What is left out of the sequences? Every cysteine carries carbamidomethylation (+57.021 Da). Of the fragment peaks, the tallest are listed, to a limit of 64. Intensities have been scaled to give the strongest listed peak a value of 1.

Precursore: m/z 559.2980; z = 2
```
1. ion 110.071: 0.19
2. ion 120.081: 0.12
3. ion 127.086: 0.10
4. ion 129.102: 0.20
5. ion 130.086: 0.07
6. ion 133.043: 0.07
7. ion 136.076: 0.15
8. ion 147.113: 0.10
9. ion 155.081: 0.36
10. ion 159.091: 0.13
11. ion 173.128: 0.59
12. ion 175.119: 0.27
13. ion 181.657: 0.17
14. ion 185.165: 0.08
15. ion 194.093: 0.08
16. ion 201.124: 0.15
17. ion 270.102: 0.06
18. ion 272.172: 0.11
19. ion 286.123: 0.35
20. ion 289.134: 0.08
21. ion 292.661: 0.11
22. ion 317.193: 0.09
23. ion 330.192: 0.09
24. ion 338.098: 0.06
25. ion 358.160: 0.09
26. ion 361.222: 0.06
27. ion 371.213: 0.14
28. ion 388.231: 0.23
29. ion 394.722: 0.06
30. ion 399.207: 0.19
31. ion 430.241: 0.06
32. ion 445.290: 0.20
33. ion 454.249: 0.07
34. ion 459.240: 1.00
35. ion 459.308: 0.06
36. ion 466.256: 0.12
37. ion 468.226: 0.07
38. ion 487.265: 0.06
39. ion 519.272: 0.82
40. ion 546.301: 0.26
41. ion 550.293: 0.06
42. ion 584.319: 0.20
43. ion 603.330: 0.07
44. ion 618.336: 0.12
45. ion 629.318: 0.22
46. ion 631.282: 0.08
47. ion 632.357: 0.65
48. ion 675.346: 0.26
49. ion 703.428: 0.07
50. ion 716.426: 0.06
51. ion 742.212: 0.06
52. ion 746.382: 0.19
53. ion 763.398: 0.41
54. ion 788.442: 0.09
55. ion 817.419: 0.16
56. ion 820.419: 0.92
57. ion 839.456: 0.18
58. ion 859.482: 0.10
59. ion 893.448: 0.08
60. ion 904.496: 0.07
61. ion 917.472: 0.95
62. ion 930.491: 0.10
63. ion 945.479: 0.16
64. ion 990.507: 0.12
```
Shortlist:
- SLPGMLMAAAR [99%]
Modifications: none
Calculated monoisotopic mass: 1116.5784 Da
Matched intensity: 57%
Backbone bonds with an ion: 8 of 10
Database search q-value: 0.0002
Source protein: Dihydroxy-acid dehydratase (ilvD, P9WKJ5)
Taxon: Mycobacterium tuberculosis
Fragment assignments:
```
1. ion 110.071: 0.19 <unassigned>
2. ion 120.081: 0.12 <unassigned>
3. ion 127.086: 0.10 <int PG-CO>
4. ion 129.102: 0.20 <unassigned>
5. ion 130.086: 0.07 <unassigned>
6. ion 133.043: 0.07 <unassigned>
7. ion 136.076: 0.15 <unassigned>
8. ion 147.113: 0.10 <unassigned>
9. ion 155.081: 0.36 <int PG>
10. ion 159.091: 0.13 <unassigned>
11. ion 173.128: 0.59 <a2>
12. ion 175.119: 0.27 <y1>
13. ion 181.657: 0.17 <unassigned>
14. ion 185.165: 0.08 <unassigned>
15. ion 194.093: 0.08 <unassigned>
16. ion 201.124: 0.15 <b2>
17. ion 270.102: 0.06 <unassigned>
18. ion 272.172: 0.11 <unassigned>
19. ion 286.123: 0.35 <int PGM>
20. ion 289.134: 0.08 <unassigned>
21. ion 292.661: 0.11 <unassigned>
22. ion 317.193: 0.09 <y3>
23. ion 330.192: 0.09 <unassigned>
24. ion 338.098: 0.06 <unassigned>
25. ion 358.160: 0.09 <unassigned>
26. ion 361.222: 0.06 <unassigned>
27. ion 371.213: 0.14 <unassigned>
28. ion 388.231: 0.23 <y4>
29. ion 394.722: 0.06 <unassigned>
30. ion 399.207: 0.19 <int LPGM>
31. ion 430.241: 0.06 <unassigned>
32. ion 445.290: 0.20 <unassigned>
33. ion 454.249: 0.07 <unassigned>
34. ion 459.240: 1.00 <y9++>
35. ion 459.308: 0.06 <unassigned>
36. ion 466.256: 0.12 <unassigned>
37. ion 468.226: 0.07 <b5-H2O>
38. ion 487.265: 0.06 <unassigned>
39. ion 519.272: 0.82 <y5>
40. ion 546.301: 0.26 <unassigned>
41. ion 550.293: 0.06 <parent-H2O++>
42. ion 584.319: 0.20 <unassigned>
43. ion 603.330: 0.07 <unassigned>
44. ion 618.336: 0.12 <unassigned>
45. ion 629.318: 0.22 <unassigned>
46. ion 631.282: 0.08 <unassigned>
47. ion 632.357: 0.65 <y6>
48. ion 675.346: 0.26 <unassigned>
49. ion 703.428: 0.07 <unassigned>
50. ion 716.426: 0.06 <unassigned>
51. ion 742.212: 0.06 <unassigned>
52. ion 746.382: 0.19 <unassigned>
53. ion 763.398: 0.41 <y7>
54. ion 788.442: 0.09 <unassigned>
55. ion 817.419: 0.16 <unassigned>
56. ion 820.419: 0.92 <y8>
57. ion 839.456: 0.18 <unassigned>
58. ion 859.482: 0.10 <unassigned>
59. ion 893.448: 0.08 <unassigned>
60. ion 904.496: 0.07 <unassigned>
61. ion 917.472: 0.95 <y9>
62. ion 930.491: 0.10 <unassigned>
63. ion 945.479: 0.16 <unassigned>
64. ion 990.507: 0.12 <unassigned>
```

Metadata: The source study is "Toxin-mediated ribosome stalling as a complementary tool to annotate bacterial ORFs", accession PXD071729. The sample originates from Mycobacterium tuberculosis H37Rv. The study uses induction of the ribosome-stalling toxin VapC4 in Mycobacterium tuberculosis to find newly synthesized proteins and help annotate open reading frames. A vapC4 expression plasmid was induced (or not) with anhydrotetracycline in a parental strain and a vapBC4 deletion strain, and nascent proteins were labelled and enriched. Digestion was done with trypsin. Acquisition instrument: Orbitrap Eclipse.